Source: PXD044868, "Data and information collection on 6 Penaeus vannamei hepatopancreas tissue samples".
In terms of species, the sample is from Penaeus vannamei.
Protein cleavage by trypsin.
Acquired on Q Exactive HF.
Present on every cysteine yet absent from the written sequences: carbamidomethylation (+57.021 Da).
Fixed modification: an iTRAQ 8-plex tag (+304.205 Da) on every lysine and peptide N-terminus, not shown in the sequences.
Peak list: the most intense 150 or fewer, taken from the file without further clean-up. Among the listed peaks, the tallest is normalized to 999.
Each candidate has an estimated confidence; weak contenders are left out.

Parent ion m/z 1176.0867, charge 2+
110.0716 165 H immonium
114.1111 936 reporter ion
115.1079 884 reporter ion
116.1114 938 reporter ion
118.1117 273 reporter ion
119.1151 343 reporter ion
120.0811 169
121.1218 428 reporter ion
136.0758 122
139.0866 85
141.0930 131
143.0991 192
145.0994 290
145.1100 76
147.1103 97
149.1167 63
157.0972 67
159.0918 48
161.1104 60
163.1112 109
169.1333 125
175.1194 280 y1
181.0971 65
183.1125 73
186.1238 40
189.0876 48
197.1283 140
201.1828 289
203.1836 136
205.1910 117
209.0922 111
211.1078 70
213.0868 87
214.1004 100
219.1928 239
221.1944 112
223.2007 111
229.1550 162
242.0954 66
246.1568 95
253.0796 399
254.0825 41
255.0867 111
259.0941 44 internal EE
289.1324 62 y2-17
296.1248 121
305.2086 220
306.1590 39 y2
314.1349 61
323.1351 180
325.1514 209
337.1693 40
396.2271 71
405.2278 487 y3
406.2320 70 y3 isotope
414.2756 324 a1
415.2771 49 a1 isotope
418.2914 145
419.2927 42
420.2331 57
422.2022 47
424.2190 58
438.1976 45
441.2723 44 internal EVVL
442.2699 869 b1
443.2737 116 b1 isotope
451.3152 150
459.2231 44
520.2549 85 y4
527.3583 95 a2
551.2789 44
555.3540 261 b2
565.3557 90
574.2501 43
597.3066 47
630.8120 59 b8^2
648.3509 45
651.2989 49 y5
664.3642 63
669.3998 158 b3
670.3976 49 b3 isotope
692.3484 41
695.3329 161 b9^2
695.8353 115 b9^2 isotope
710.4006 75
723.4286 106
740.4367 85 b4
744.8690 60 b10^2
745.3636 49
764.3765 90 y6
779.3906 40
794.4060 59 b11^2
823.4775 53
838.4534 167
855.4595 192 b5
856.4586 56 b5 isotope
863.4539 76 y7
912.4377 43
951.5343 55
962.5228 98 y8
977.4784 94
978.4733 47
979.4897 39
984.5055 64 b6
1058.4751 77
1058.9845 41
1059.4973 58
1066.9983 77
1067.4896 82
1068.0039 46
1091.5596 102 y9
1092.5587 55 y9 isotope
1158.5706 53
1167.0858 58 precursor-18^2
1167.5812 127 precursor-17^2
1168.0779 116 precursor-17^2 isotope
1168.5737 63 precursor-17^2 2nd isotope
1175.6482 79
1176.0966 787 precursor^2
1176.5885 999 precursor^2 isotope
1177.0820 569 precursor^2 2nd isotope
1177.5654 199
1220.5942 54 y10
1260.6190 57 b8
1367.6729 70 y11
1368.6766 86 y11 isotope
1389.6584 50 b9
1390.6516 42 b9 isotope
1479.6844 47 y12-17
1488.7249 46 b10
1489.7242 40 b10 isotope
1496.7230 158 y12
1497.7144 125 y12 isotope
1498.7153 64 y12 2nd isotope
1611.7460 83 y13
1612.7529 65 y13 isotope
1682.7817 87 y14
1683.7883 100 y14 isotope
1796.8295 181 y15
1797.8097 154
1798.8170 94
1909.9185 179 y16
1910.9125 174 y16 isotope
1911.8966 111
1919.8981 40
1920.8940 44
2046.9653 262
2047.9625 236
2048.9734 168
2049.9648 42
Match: HLNADEFEEVVLMDVMR 0.99
PTMs: only the fixed ones | Chemical formula: C95[13C]7H163N26[15N]O32S2 | Explained intensity: 59% | Bonds covered: 16 of 16 | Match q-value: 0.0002 | Neutral mass: 2350.159 Da | Residues whose order the peaks leave open: none